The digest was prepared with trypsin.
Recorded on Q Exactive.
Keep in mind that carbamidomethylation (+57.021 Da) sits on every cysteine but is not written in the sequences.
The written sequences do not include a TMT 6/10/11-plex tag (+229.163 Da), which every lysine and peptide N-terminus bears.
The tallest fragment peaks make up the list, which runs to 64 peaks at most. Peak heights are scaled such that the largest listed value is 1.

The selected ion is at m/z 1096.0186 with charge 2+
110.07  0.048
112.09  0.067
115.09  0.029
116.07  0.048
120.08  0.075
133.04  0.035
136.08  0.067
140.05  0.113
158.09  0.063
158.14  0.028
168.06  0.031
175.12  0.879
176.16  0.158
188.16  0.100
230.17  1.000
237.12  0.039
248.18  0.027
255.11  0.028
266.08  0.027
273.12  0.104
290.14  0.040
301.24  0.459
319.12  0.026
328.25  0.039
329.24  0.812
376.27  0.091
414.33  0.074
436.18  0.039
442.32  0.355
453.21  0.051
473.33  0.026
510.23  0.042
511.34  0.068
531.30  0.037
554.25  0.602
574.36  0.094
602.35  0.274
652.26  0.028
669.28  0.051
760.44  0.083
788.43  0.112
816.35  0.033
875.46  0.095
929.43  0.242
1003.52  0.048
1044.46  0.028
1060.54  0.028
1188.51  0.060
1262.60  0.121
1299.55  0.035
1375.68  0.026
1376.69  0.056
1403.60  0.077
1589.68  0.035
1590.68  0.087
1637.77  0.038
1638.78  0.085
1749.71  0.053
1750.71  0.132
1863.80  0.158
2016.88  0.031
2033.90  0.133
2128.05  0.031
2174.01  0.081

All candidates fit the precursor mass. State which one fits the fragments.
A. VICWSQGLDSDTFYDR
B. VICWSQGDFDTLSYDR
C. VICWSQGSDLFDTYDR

C, sequence VICWSQGSDLFDTYDR. Per candidate, the matched b and y ions number 17 for A, 15 for B and 22 for C.

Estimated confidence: 0.99
Ions assigned: 175.12 = y1+, 290.14 = y2+, 453.21 = y3+, 554.25 = y4+, 669.28 = y5+, 816.35 = y6+, 929.43 = y7+, 1044.46 = y8+, 1188.51 = y10+, 1403.60 = y12+, 1589.68 = y13+, 1749.71 = y14+, 329.24 = b1+, 442.32 = b2+, 602.35 = b3+, 788.43 = b4+, 875.46 = b5+, 1003.52 = b6+, 1060.54 = b7+, 1262.60 = b9+, 1375.68 = b10+, 1637.77 = b12+, 158.09 = y1-NH3+, 273.12 = y2-NH3+, 436.18 = y3-NH3+, 652.26 = y5-NH3+, 1299.55 = y11-NH3+, 301.24 = a1+, 414.33 = a2+, 574.36 = a3+, 760.44 = a4+, 112.09 = imm R-NH3, 120.08 = imm F, 133.04 = imm C(cam), 136.08 = imm Y, 230.17 = tag ion